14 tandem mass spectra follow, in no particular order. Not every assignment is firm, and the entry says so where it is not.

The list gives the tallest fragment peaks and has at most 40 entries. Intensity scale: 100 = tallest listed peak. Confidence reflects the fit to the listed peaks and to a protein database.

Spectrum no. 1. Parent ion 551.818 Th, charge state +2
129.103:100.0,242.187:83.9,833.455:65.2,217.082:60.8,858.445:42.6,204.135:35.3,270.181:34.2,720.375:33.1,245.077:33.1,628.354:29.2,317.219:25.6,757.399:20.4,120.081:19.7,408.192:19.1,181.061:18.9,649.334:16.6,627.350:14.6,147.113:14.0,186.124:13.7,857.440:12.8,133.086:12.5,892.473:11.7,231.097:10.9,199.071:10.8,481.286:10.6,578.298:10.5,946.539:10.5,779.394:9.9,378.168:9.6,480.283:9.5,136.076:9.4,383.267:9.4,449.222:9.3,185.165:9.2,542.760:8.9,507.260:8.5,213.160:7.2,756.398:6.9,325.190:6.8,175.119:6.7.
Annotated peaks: 129.103: a1, 147.113: y1, 242.187: a2, 270.181: b2, 383.267: b3, 408.192: y3, 507.260: y4, 578.298: y5, 649.334: y6, 720.375: y7, 833.455: y8, 946.539: y9
Proposed peptide: [Carbamidomethyl]-VLLAAAVC[Carbamidomethyl]TK - 85% / anything else - 15%
Formula: C48H87N13O14S; Cleavages seen: 8 of 9; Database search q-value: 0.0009

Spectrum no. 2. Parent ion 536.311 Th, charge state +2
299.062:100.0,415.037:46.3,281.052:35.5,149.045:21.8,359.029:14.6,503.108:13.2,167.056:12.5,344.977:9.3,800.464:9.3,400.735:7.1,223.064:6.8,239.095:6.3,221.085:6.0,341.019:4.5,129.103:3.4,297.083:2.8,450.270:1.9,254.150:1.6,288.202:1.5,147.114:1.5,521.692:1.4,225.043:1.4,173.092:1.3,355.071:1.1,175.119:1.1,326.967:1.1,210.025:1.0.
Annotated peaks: 173.092: b2, 175.119: y1, 254.150: b3-H2O, 288.202: y2, 400.735: y6²⁺, 450.270: y7²⁺, 800.464: y6
Proposed peptide: ATVPK[Carbamidomethyl]TEIR - 30% / ATVPKTE[Carbamidomethyl]IR - 10% / anything else - 60%
These differ only in where the modification sits.

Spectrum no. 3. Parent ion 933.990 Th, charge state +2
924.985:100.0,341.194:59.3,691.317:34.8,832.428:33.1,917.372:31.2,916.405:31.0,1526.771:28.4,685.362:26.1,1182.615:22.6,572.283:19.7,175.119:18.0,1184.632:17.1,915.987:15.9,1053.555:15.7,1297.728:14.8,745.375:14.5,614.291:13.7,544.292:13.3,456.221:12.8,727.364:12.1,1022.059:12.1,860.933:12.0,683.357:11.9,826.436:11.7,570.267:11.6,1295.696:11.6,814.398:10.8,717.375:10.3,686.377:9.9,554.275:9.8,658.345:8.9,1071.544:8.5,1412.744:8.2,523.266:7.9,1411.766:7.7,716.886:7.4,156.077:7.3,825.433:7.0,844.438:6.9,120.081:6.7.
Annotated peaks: 120.081: immonium F, 341.194: y3, 456.221: y4, 544.292: a5, 554.275: b5-H2O, 570.267: y5, 572.283: b5, 683.357: y6, 685.362: b6, 716.886: y12²⁺, 814.398: b7, 825.433: y14-NH3²⁺, 832.428: b14²⁺, 860.933: b15²⁺, 924.985: prec-H2O²⁺, 1053.555: y9, 1071.544: b9, 1182.615: y10, 1184.632: b10, 1295.696: y11, 1297.728: b11, 1411.766: b12, 1526.771: b13
Proposed peptide: LSFSHIEKEILNN[Deamidated]HGK - 95%
Formula: C83H131N23O26; Cleavages seen: 11 of 15; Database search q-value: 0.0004

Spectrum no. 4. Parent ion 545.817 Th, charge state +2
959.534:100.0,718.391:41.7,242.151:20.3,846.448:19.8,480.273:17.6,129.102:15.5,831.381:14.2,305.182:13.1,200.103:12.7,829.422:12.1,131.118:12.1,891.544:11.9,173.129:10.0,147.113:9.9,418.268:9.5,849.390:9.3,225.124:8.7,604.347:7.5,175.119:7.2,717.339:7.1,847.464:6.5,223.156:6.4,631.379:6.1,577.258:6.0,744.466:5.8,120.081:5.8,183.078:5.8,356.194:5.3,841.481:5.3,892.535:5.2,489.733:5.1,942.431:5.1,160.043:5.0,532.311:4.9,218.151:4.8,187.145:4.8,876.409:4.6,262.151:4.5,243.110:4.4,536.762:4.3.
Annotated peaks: 120.081: immonium F, 129.102: y1-H2O, 147.113: y1, 183.078: b2-NH3, 200.103: b2, 218.151: y2, 532.311: y4, 631.379: y5, 744.466: y6, 891.544: y7
Proposed peptide: AQFLVEK[Carbamidomethyl]AK - 30% / AQFLVE[Carbamidomethyl]KAK - 10% / anything else - 60%
These differ only in where the modification sits.

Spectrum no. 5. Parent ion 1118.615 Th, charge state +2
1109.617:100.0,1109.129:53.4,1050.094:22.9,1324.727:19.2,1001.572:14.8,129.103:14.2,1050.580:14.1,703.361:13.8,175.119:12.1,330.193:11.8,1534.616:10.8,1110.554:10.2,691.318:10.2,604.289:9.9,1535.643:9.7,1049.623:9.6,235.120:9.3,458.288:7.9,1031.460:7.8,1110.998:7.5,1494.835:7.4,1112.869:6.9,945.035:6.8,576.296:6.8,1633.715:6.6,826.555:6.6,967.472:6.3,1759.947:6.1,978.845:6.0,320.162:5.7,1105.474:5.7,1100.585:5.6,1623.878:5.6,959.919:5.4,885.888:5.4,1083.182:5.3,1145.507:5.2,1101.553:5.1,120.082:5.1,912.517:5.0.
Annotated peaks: 175.119: y1, 235.120: b2, 330.193: b3-H2O, 458.288: b4-H2O, 912.517: b8, 1001.572: y17²⁺, 1050.094: y18²⁺, 1109.617: prec-H2O²⁺, 1324.727: y11, 1494.835: y13, 1623.878: y14
Proposed peptide: HPIKHQ[Deamidated]GLPQEVLNENLLR - 90%
Formula: C99H162N30O29; Cleavages seen: 6 of 18; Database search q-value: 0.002

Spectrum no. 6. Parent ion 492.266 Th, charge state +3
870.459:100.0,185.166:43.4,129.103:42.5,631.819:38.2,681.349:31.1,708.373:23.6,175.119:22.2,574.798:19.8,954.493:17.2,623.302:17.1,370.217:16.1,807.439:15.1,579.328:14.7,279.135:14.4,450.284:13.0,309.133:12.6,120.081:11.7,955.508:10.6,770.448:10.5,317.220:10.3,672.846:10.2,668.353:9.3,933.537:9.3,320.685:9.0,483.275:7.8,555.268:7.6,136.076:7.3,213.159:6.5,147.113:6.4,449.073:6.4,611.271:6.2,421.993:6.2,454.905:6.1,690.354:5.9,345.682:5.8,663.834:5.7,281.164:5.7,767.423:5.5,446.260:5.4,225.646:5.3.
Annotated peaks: 120.081: immonium F, 175.119: y1, 185.166: a2, 213.159: b2, 225.646: y3²⁺, 281.164: y4-H2O²⁺, 309.133: internal-NH[Carbamidomethyl], 345.682: y5-H2O²⁺, 450.284: y3, 555.268: internal-VNH[Carbamidomethyl]F, 574.798: y8²⁺, 579.328: y4, 623.302: y9-NH3²⁺, 631.819: y9²⁺, 668.353: b5, 672.846: y10-NH3²⁺, 681.349: y10²⁺, 690.354: y5-H2O, 708.373: y5, 767.423: b6, 807.439: y6
Proposed peptide: LVNH[Carbamidomethyl]FVEEFKR - 75% / anything else - 25%

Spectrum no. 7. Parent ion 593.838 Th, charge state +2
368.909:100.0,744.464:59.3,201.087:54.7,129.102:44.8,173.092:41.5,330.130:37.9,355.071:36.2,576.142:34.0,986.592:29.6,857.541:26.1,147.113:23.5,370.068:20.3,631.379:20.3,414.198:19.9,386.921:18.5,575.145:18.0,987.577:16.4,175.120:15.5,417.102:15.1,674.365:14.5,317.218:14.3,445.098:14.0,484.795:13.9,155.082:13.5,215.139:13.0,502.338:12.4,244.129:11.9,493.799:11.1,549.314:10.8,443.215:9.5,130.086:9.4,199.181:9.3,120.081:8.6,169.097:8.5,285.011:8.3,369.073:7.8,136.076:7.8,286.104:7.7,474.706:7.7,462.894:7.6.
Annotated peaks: 129.102: y1-H2O, 130.086: y1-NH3, 147.113: y1, 173.092: a2, 201.087: b2, 317.218: y3, 330.130: b3, 443.215: b4, 484.795: y8-H2O²⁺, 493.799: y8²⁺, 502.338: y4, 549.314: y9-H2O²⁺, 631.379: y5, 744.464: y6, 857.541: y7, 986.592: y8
Proposed peptide: AEEILEK[Carbamidomethyl]GLK - 75% / anything else - 25%

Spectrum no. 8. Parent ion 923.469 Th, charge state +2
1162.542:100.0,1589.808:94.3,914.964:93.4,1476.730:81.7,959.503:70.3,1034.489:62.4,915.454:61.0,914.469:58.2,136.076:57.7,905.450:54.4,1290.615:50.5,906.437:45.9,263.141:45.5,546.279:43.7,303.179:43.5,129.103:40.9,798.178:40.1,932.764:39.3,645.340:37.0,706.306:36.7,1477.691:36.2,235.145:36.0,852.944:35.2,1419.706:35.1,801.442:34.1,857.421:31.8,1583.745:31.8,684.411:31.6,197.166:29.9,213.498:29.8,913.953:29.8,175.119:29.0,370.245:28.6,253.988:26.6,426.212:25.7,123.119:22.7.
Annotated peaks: 175.119: y1, 370.245: b3, 684.411: b6, 706.306: y6, 906.437: y8, 914.469: prec-H2O²⁺, 914.964: prec-NH3²⁺, 1034.489: y9, 1162.542: y10, 1476.730: y13, 1589.808: y14
Proposed peptide: KQISNLQQSISDAEQ[Deamidated]R - 35% / KQISNLQQ[Deamidated]SISDAEQR - 20% / anything else - 45%
These differ only in where the modification sits.

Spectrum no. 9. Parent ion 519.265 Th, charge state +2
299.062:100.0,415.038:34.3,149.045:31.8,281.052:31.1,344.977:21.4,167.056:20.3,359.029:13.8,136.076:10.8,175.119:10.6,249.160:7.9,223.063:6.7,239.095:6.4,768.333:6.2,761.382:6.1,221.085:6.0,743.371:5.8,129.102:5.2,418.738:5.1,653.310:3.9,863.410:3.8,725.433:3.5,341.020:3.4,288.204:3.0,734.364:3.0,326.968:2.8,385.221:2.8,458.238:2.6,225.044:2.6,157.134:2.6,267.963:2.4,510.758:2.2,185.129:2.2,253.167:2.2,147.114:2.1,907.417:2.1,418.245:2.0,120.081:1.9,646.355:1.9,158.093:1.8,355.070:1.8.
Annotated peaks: 136.076: immonium Y, 158.093: y1-NH3, 175.119: y1, 253.167: b2-NH3, 385.221: b3, 653.310: y4, 734.364: b5, 768.333: y5, 863.410: b6, 907.417: y6-NH3
Proposed peptide: IRDWYQ[Deamidated]R - 75% / anything else - 25%

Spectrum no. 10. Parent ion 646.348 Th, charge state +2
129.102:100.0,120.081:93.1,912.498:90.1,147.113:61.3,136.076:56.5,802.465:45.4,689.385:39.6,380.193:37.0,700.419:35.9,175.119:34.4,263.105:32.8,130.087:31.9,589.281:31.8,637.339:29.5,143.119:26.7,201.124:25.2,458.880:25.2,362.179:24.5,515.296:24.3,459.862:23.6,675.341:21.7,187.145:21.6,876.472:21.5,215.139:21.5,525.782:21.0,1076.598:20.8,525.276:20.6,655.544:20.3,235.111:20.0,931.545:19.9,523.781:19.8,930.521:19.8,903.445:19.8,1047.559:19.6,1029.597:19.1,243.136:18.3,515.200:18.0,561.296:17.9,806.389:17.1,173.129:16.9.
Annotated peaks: 120.081: immonium F, 129.102: y1-H2O, 130.087: y1-NH3, 147.113: y1, 215.139: internal-LE-CO, 235.111: a2, 243.136: internal-LE, 263.105: b2, 515.296: y8²⁺, 561.296: y4, 637.339: prec-H2O²⁺, 689.385: y5, 802.465: y6, 903.445: b7, 912.498: y7-H2O, 930.521: y7, 1029.597: y8
Proposed peptide: FDVQLKD[Carbamidomethyl]LEK - 30% / FDVQLK[Carbamidomethyl]DLEK - 25% / FDVQLKDLE[Carbamidomethyl]K - 20% / anything else - 25%
These differ only in where the modification sits.

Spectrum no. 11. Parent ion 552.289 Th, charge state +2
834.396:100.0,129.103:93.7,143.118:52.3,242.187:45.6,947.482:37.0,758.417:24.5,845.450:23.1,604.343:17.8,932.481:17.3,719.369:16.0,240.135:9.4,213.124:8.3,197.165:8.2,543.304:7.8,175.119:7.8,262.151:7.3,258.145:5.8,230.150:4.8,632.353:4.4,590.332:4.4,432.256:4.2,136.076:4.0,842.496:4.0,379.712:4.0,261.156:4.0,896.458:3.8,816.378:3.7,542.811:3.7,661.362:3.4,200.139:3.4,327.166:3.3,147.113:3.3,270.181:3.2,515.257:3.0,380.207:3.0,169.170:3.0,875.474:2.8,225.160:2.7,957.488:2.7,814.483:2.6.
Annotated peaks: 129.103: a1, 175.119: y1, 242.187: a2, 270.181: b2, 604.343: y5, 719.369: y6, 816.378: y7-H2O, 834.396: y7, 947.482: y8
Proposed peptide: [Carbamidomethyl]-VIDDTNITR - 85% / anything else - 15%
Formula: C45H78N14O18; Cleavages seen: 5 of 8; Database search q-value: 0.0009

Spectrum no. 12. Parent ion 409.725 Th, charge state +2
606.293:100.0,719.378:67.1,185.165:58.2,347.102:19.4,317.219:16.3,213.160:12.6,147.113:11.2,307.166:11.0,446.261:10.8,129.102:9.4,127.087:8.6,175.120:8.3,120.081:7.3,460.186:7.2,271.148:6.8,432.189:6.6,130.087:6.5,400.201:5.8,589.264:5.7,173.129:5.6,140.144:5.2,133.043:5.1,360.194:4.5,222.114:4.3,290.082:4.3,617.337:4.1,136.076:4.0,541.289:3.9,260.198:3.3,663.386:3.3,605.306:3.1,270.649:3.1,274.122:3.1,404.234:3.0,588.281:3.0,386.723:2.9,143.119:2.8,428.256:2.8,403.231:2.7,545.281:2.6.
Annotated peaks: 129.102: y1-H2O, 130.087: y1-NH3, 133.043: immonium C(cam), 147.113: y1, 185.165: a2, 213.160: b2, 260.198: y2, 274.122: internal-LC[Carbamidomethyl], 290.082: internal-C[Carbamidomethyl]Q[Deamidated], 317.219: y3, 347.102: internal-C[Carbamidomethyl]Q[Deamidated]G, 360.194: y6²⁺, 446.261: y4, 460.186: internal-LC[Carbamidomethyl]Q[Deamidated]G, 589.264: y5-NH3, 606.293: y5, 719.378: y6
Proposed peptide: VLC[Carbamidomethyl]Q[Deamidated]GLK - 99%
Formula: C35H63N9O11S; Cleavages seen: 6 of 6; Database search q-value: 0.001

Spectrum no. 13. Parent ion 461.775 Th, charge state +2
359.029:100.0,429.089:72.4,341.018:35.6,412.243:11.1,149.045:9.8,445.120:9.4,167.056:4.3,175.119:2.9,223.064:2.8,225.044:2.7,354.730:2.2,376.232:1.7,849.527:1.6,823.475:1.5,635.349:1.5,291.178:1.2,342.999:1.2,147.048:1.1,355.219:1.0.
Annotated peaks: 175.119: y1, 354.730: y5²⁺, 412.243: y6²⁺, 635.349: b5, 823.475: y6
Proposed peptide: VDH[Carbamidomethyl]LLLR - 40% / anything else - 60%

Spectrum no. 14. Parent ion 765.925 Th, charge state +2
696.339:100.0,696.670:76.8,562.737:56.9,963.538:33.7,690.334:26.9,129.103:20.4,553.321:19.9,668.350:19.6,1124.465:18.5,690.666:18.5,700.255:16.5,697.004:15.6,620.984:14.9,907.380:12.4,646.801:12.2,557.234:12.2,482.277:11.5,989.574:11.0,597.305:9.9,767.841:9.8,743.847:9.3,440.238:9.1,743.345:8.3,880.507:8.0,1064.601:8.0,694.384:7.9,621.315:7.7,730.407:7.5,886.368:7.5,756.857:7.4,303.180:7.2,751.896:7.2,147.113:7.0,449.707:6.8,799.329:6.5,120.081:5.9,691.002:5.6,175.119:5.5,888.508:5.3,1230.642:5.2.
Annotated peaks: 129.103: y1-H2O, 147.113: y1, 730.407: y13²⁺, 888.508: y7, 989.574: y8
Proposed peptide: AGVNTVTTLVENK[Carbamidomethyl]K - 30% / AGVNTVTTLVE[Carbamidomethyl]NKK - 10% / anything else - 60%
These differ only in where the modification sits.

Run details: The sample is from Homo sapiens. Conditions of this sample: strain: HEK293A; material: cell lysate immunoprecipitate; extract: S-protein agarose pull-down, SDS-PAGE gel slices, trypsin digest. enzyme=trypsin. How were the spectra acquired? On LTQ Orbitrap Elite, using HCD.